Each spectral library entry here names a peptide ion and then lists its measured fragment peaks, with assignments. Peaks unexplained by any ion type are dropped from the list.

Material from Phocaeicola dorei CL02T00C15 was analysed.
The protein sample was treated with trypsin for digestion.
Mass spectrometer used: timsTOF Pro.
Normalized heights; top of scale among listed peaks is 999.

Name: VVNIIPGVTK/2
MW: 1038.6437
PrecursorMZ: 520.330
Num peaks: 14
242.15 34 y_5-H2O 2+
313.19 77 b_3
341.22 60 int(NII)
398.28 36 a_4
426.27 113 b_4
440.28 55 int(VNII)
501.30 999 y_5
539.36 59 b_5
596.37 40 y_6-H2O
614.39 419 y_6
727.47 179 y_7
824.49 37 y_8-NH3
841.52 679 y_8
940.58 43 y_9
Confidence in the match: 0.99